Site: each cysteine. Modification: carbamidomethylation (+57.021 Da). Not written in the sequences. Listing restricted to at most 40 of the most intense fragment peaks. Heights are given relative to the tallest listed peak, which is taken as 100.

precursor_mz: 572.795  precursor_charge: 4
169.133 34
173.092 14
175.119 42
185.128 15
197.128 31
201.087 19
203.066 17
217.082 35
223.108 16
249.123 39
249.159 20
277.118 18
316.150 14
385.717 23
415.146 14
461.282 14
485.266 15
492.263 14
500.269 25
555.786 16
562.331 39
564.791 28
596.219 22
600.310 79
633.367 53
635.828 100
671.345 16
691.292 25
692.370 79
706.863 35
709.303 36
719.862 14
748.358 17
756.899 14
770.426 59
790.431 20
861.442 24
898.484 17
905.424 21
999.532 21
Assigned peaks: 175.12 y1, 461.28 y4, 562.33 y5, 633.37 y6, 770.43 y7, 385.72 y7++, 898.48 y8, 999.53 y9, 500.27 y9++, 564.79 y10++, 600.31 y11++, 635.83 y12++, 692.37 y13++, 790.43 y15++, 596.22 b5, 709.30 b6, 905.42 b8, 555.79 y10-H2O++, 691.29 b6-H2O, 223.11 a2, 169.13 int(PV-CO), 173.09 int(AT), 185.13 int(LA), 197.13 int(PV), 201.09 int(AE), 217.08 int(SE)
Possible sequences:
* YSETDLPVLAAETQHATASKR	99%
Molecular formula: C98H158N28O35
Calculated mass: 2287.1444 Da
Explained intensity: 76%
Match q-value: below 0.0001
Protein's organism: Aliivibrio salmonicida
Neutral mass: 2287.151 Da
Order not shown by the fragments: Y1-D5, P7-V8, A18-K20

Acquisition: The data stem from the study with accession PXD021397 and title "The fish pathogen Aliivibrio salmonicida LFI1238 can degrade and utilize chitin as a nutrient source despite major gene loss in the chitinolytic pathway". Taxon: Aliivibrio salmonicida LFI1238. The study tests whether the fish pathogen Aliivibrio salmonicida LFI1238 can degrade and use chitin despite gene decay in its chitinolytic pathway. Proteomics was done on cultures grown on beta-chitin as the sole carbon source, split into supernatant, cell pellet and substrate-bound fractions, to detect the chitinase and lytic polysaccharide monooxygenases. Recorded for this sample: strain: LFI1238; medium: minimal medium with 1% beta-chitin as sole carbon source; time: mid-exponential phase. Digestion protease: trypsin. Precursors were fragmented using HCD; instrument: Q Exactive.